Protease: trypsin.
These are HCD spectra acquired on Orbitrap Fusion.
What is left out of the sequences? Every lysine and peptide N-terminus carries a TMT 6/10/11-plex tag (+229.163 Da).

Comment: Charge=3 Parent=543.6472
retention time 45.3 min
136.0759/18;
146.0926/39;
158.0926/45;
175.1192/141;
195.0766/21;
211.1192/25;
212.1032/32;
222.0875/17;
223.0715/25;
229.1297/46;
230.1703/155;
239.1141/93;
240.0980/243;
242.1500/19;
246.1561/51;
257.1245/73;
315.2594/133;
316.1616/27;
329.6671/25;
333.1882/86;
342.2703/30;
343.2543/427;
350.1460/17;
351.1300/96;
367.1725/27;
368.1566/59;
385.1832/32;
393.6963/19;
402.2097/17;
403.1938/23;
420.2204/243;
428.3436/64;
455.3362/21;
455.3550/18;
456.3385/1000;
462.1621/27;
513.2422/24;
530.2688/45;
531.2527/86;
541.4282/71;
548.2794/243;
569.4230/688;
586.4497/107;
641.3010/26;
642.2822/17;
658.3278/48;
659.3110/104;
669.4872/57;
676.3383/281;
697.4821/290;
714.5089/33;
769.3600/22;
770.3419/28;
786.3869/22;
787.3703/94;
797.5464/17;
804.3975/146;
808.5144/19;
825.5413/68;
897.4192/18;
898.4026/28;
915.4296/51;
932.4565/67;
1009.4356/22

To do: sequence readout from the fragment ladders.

The precursor m/z of 543.6472 at charge 3+ translates to a neutral mass of 1627.920 Da.

y ions: C-terminus first, starting mass water plus a proton (19.018):
y1 175.1192: +156.1014 = R
y2 246.1561: +71.0369 = A
y3 333.1882: +87.0321 = S
y4 420.2204: +87.0322 = S
y5 548.2794: +128.0590 = Q
y6 676.3383: +128.0589 = Q
y7 804.3975: +128.0592 = Q
y8 932.4565: +128.0590 = Q
Last y -> MH+ (whole peptide): 696.47 = unidentified residues

Starting from a proton (1.007), the b series reads from the N-terminus:
b1 343.2543: +342.2470 = L/I with the terminal +229.16
b2 456.3385: +113.0842 = L/I
b3 569.4230: +113.0845 = L/I
b4 697.4821: +128.0591 = Q
b5 825.5413: +128.0592 = Q

Result: ILLQQQQQSSAR, 1627.921 Da (calculated). The ladders do not distinguish L from I.

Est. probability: 99%
What each peak is:
158.0926: y(1)-17
175.1192: y(1)
229.1297: y(2)-17
230.1703: whole tag
242.1500: int. LQ
246.1561: y(2)
257.1245: int. QQ
315.2594: a(1)
316.1616: y(3)-17
329.6671: y(6)-18^2+
333.1882: y(3)
343.2543: b(1)
385.1832: int. QQQ
393.6963: y(7)-18^2+
402.2097: y(4)-18
403.1938: y(4)-17
420.2204: y(4)
428.3436: a(2)
456.3385: b(2)
513.2422: int. QQQQ
530.2688: y(5)-18
531.2527: y(5)-17
541.4282: a(3)
548.2794: y(5)
569.4230: b(3)
658.3278: y(6)-18
659.3110: y(6)-17
669.4872: a(4)
676.3383: y(6)
697.4821: b(4)
786.3869: y(7)-18
787.3703: y(7)-17
797.5464: a(5)
804.3975: y(7)
808.5144: b(5)-17
825.5413: b(5)
915.4296: y(8)-17
932.4565: y(8)